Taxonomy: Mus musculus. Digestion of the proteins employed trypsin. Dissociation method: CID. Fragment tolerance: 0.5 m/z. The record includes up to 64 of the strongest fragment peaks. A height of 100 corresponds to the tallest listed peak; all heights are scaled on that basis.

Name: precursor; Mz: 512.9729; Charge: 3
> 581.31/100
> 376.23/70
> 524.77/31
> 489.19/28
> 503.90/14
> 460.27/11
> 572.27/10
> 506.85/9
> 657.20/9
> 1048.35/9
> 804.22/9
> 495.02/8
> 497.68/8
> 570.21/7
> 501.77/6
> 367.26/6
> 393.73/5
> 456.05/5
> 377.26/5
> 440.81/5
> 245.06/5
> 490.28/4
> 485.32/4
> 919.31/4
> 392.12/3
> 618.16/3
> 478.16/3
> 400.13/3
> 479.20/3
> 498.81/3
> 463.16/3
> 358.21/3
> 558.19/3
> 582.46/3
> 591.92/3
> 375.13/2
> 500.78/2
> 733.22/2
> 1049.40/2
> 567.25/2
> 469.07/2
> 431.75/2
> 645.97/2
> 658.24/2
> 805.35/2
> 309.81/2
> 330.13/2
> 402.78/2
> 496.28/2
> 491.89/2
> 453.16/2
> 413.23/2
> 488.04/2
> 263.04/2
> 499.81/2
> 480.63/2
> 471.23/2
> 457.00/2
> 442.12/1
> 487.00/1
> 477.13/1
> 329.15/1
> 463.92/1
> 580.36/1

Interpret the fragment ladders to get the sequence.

Taking the precursor at m/z 512.9729 with its charge of 3+, we get a neutral mass of 1535.897 Da.

y ions read from the C-terminal end; the starting point is water plus a proton (19.018):
y1 376.23: +357.21 = K(+229.16)
y2 489.19: +112.96 = L/I
y3 618.16: +128.97 = E
y4 733.22: +115.06 = D
Remainder from the last y ion to MH+: 803.68 = a stretch that the mass alone does not identify

The b-ion series, read from the N-terminus, with a start of 1.007 (one proton):
b? 570.21: +569.20 = a stretch that the mass alone does not identify
b? 657.20: +86.99 = S
b? 804.22: +147.02 = F
b? 919.31: +115.09 = D
b? 1048.35: +129.04 = E
Mass difference, last b ion to MH+ minus H2O: 470.54 = a gap (could be K(+229.16) + L/I, in either order)

These singly charged ions give only part of the sequence: (569.20 Da)SFDELK[TMT6plex]. Read L as L or I.

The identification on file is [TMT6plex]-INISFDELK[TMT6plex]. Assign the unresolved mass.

569.20 = [TMT6plex]-INI (calculated 569.374)
Calculated mass 1535.896 Da; observed 1535.897 Da.

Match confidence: 0.99
Annotated peaks:
y2++ 245.06
y4++ 367.26
y1+ 376.23
y1+ isotope 377.26
y5++ 440.81
b6++ 460.27
y2+ 489.19
y2+ isotope 490.28
prec-H2O+++ 506.85
b7++ 524.77
b3+ 570.21
b8-H2O++ 572.27
b8++ 581.31
y3+ 618.16
b4+ 657.20
b4+ isotope 658.24
y4+ 733.22
b5+ 804.22
b5+ isotope 805.35
b6+ 919.31
b7+ 1048.35
b7+ isotope 1049.40